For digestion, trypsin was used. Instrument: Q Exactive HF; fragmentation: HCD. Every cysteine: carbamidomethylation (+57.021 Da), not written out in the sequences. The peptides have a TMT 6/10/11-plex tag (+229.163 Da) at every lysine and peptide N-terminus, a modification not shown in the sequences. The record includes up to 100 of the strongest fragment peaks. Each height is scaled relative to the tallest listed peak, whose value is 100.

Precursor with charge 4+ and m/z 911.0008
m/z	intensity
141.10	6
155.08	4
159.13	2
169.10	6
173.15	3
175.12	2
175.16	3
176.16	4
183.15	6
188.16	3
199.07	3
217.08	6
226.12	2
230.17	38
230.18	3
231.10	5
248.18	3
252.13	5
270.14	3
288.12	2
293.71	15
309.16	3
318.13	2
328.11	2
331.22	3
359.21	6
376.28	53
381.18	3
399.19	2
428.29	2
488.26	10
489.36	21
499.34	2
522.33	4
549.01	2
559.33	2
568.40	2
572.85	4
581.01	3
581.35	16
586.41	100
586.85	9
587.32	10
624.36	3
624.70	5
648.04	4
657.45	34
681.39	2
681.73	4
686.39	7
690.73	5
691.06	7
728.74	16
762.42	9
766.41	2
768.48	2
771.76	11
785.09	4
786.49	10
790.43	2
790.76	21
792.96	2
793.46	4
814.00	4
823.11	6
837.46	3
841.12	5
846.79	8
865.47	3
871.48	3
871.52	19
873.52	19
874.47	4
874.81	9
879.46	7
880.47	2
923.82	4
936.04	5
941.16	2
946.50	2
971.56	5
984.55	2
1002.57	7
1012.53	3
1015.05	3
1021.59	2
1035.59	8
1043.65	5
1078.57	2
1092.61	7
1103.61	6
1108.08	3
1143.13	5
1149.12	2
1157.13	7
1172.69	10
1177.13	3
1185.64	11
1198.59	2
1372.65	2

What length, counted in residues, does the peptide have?
25 residues long.

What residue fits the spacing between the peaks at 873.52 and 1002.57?
Peak-to-peak difference 129.05; matches glutamate (E), residue mass 129.04.

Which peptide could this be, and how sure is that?
EEVVKEPKDEAQNEGPATESEAPLK, probability 0.99

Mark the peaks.
internal PA-CO = 141.10, internal GP = 155.08, internal PA = 169.10, internal ES-H2O = 199.07, internal ES = 217.08, internal GPA = 226.12, intact tag = 230.17, internal TE = 231.10, internal PAT-H2O = 252.13, internal PAT = 270.14, internal SEA = 288.12, y3++ = 293.71, internal TES = 318.13, a1 = 331.22, b1 = 359.21, y1 = 376.28, internal PATE = 399.19, b2 = 488.26, y2 = 489.36, b5++ = 522.33, a3 = 559.33, y3-H2O = 568.40, b9+++ = 581.35, y3 = 586.41, b6++ = 586.85, b3 = 587.32, b10+++ = 624.36, b10+++ isotope = 624.70, b11+++ = 648.04, y4 = 657.45, b4 = 686.39, b12+++ = 690.73, b12+++ isotope = 691.06, b13+++ = 728.74, y5-H2O = 768.48, b14+++ = 771.76, y5 = 786.49, b15+++ = 790.76, b8++ = 814.00, b16+++ = 823.11, b17+++ = 846.79, b9++ = 871.52, y6 = 873.52, b18+++ = 880.47, b10++ = 936.04, b11++ = 971.56, y7-H2O = 984.55, y7 = 1002.57, b12++ = 1035.59, b5 = 1043.65, b13++ = 1092.61, y8 = 1103.61, b14++ = 1157.13, b6 = 1172.69, b15-NH3++ = 1177.13, b15++ = 1185.64

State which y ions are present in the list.
y1, y2, y3, y4, y5, y6, y7 and y8.

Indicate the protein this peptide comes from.
Cell cycle and apoptosis regulator protein 2 (CCAR2, Q8N163), residues 592 to 616.